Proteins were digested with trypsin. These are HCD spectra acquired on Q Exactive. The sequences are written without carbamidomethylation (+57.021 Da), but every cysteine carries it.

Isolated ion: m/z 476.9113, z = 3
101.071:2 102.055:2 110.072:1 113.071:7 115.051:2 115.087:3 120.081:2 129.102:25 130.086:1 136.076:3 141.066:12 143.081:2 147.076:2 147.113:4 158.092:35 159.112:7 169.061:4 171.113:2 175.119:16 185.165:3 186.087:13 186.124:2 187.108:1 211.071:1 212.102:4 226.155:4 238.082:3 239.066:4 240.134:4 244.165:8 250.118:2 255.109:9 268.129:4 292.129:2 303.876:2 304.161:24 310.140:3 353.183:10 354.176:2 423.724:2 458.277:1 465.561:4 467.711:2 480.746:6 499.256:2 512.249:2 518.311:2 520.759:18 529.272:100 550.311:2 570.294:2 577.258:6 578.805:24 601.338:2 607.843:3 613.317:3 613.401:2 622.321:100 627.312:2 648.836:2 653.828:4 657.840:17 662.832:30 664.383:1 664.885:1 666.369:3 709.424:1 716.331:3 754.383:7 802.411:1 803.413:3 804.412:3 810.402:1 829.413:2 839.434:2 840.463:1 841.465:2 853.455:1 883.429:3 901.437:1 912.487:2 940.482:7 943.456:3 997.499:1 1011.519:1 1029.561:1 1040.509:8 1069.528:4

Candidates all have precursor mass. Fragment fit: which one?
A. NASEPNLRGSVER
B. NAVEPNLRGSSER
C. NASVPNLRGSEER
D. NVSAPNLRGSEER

Best fit: C

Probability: 0.99
Fragment matches:
ion	m/z
y11²⁺	622.321
y9²⁺	529.272
a2	158.092
y2	304.161
y10²⁺	578.805
y9-NH3²⁺	520.759
y12²⁺	657.840
y1	175.119
b2	186.087
b3-H2O	255.109
y9-NH3	1040.509
int(SV-CO)	159.112
y8²⁺	480.746
y5	577.258
int(PN)	212.102
b2-NH3	169.061
y11-H2O²⁺	613.317
y8-NH3	943.456
y6-NH3	716.331
y10-NH3²⁺	570.294
imm. E	102.055
y7²⁺	423.724
y7-NH3	829.413
b4-H2O	354.176
y12-H2O²⁺	648.836
int(SV)	187.108